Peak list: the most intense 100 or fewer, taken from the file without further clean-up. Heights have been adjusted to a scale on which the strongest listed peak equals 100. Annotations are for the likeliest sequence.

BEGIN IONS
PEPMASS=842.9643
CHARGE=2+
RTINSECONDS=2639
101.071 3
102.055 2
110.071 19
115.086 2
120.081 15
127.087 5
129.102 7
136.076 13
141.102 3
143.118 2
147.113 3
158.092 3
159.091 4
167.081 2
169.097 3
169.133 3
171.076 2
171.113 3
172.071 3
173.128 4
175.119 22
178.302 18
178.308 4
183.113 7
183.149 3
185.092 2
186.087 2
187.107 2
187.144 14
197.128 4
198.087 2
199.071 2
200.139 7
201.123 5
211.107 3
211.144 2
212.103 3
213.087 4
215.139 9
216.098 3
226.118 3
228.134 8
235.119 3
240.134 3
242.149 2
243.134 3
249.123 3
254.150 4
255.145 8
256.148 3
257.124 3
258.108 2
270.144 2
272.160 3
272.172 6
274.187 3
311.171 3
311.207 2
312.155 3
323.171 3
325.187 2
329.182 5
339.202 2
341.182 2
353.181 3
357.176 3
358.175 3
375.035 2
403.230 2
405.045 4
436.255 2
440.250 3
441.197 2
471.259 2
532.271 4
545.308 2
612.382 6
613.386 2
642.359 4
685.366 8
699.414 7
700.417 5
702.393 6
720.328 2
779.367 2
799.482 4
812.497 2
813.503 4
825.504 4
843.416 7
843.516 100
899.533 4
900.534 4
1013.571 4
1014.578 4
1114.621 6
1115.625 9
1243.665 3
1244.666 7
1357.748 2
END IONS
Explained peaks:
y_1 +R	175.12
y_2 +V	274.19
y_6	612.38
y_7 +S	699.41
y_8 +I	812.50
y_9 +S	899.53
y_10 +N	1013.57
y_11 +T	1114.62
y_12 +E	1243.67
b_2 +TL	215.14
b_3 +N	329.18
y_1-NH3	158.09
b_2-H2O	197.13
b_3-H2O	311.17
b_3-NH3	312.16
a_2	187.14
internal-PAG	226.12
internal-AGI	242.15
internal-PAGI	339.20
internal-NLE	357.18
imm. E	102.06
y_6 M+1	613.39
y_7 M+1	700.42
y_9 M+1	900.53
y_10 M+1	1014.58
Proposed peptides:
#1 TLNLETNSISPAGIVR	99%
PTMs: none | Elemental formula: C72H125N21O25 | Error: -0.9 ppm | Matched intensity: 23% | Protein match: Tropomodulin (O3P69_016423, A0AAW0TEB7) | Location: 265-280 | Species: Scylla paramamosain | Precursor neutral mass: 1683.914 Da | Order taken from the database: T1-L2, P11-I14

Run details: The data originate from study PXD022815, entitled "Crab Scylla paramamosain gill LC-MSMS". Organism(s): Scylla paramamosain. Digestion enzyme: trypsin. Mass spectrometer: Orbitrap Fusion Lumos. Fragmentation method: HCD.